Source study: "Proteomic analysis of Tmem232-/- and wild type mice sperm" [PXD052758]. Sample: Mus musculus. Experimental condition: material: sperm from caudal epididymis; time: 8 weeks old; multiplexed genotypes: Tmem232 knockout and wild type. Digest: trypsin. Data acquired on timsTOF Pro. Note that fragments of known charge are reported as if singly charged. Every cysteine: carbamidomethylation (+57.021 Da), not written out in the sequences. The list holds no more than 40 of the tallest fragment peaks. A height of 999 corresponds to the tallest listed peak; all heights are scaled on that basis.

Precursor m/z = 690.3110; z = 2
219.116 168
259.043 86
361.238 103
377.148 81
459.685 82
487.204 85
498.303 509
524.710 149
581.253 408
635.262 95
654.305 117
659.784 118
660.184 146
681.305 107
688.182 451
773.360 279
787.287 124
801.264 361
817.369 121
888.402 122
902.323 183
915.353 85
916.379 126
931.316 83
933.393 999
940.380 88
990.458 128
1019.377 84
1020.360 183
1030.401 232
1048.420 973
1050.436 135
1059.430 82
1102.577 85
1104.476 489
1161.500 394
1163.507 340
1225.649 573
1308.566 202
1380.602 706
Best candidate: AFIDCCN[+0.9840]HITK (confident)
Modified residues: deamidation on N7
Monoisotopic mass: 1378.6010 Da
Backbone bonds with an ion: 7 of 10
From protein: Complement C3 (C3, P01027)
Location: 723-733
Organism: Mus musculus
Fragment ions:
219.116 168 b2+
259.043 86 unknown
361.238 103 y3+
377.148 81 unknown
459.685 82 unknown
487.204 85 unknown
498.303 509 y4+
524.710 149 y8++
581.253 408 y9++
635.262 95 unknown
654.305 117 unknown
659.784 118 unknown
660.184 146 unknown
681.305 107 p-H2O++
688.182 451 unknown
773.360 279 y6+
787.287 124 unknown
801.264 361 unknown
817.369 121 unknown
888.402 122 unknown
902.323 183 unknown
915.353 85 unknown
916.379 126 unknown
931.316 83 unknown
933.393 999 y7+
940.380 88 unknown
990.458 128 unknown
1019.377 84 b8+
1020.360 183 unknown
1030.401 232 y8-H2O+
1048.420 973 y8+
1050.436 135 unknown
1059.430 82 unknown
1102.577 85 unknown
1104.476 489 unknown
1161.500 394 y9+
1163.507 340 unknown
1225.649 573 unknown
1308.566 202 y10+
1380.602 706 unknown